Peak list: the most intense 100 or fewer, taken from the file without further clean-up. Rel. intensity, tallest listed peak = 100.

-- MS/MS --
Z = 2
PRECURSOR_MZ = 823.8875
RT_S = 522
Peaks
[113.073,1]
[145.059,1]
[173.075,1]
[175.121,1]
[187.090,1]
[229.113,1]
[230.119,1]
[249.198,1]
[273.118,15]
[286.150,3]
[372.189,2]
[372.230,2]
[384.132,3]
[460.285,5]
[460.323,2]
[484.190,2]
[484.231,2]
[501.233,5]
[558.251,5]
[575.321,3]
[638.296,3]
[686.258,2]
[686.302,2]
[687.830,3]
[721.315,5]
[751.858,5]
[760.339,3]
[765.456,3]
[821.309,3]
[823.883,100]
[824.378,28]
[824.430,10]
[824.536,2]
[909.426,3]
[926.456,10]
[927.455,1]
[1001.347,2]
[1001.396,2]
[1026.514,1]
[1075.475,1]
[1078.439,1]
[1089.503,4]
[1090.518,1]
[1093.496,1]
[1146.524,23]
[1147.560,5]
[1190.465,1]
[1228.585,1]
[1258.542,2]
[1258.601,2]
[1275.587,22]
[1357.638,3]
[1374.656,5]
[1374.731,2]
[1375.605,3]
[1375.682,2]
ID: SGQVEGYSYTDANKK 99%
Molecular formula: C70H107N19O27
Error: +1.3 ppm
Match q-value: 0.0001
Precursor neutral mass: 1645.760 Da
Matched peaks: 460.29 -> y4, 575.32 -> y5, 926.46 -> y8, 1089.50 -> y9, 1146.52 -> y10, 1275.59 -> y11, 638.30 -> y11²⁺, 1374.66 -> y12, 687.83 -> y12²⁺, 751.86 -> y13²⁺, 145.06 -> b2, 273.12 -> b3, 372.19 -> b4, 501.23 -> b5, 558.25 -> b6, 721.32 -> b7, 1258.54 -> b12, 372.23 -> y3-NH3, 909.43 -> y8-NH3, 1357.64 -> y12-NH3, 823.88 -> precursor²⁺, 824.38 -> precursor²⁺ iso1, 927.46 -> y8 iso1

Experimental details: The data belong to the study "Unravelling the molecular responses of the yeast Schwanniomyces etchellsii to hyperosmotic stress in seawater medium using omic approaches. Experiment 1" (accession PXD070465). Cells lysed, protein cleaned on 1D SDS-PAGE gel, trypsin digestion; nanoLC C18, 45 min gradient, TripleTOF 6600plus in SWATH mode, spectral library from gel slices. The sample: organism: Schwanniomyces etchellsii; strain: CECT 11406; material: yeast cells. Proteolytic enzyme: trypsin. Instrument = TripleTOF 6600+.